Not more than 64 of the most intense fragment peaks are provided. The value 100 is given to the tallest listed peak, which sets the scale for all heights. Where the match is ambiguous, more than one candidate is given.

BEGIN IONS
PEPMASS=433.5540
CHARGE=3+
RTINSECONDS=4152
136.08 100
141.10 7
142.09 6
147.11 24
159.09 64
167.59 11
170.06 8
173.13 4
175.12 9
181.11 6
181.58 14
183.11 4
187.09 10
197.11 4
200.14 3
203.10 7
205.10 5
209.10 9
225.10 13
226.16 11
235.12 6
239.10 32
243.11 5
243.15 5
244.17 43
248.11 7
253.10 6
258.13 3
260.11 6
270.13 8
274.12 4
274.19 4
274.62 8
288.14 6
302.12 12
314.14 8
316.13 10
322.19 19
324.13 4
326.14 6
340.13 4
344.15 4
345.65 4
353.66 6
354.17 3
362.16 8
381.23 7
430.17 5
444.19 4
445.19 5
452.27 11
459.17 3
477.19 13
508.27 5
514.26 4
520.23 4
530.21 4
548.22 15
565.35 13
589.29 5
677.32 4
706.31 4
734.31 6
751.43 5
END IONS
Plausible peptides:
- HSHDAWLAHPK: 99%
Modified residues: none
Mass error: +6.6 ppm
Matched intensity: 56%
Cleavages seen: 9 of 10
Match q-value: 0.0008
Protein: Egg-specific protein (693022, Q17219)
Neutral mass: 1297.640 Da
Order not shown by the fragments: H1-S2
Assignments: 147.11 y(1); 159.09 imm. W; 181.11 int. AH-28; 181.58 b(3)(2+); 197.11 a(2); 209.10 int. AH; 225.10 b(2); 226.16 y(2)-18; 235.12 int. HP; 239.10 b(4)(2+); 244.17 y(2); 253.10 int. HD; 258.13 int. AW; 274.62 b(5)(2+); 322.19 int. LAH; 324.13 int. HDA; 340.13 int. SHD; 344.15 b(3)-18; 362.16 b(3); 381.23 y(3); 452.27 y(4); 459.17 b(4)-18; 477.19 b(4); 508.27 int. WLAH; 520.23 a(5); 530.21 b(5)-18; 548.22 b(5); 565.35 y(5); 706.31 a(6); 734.31 b(6); 751.43 y(6)

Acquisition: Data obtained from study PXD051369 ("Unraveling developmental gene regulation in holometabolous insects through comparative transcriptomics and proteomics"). Taxonomy: Bombyx mori. For digestion, trypsin was used. Spectra were acquired by HCD fragmentation; the instrument was Orbitrap Exploris 480.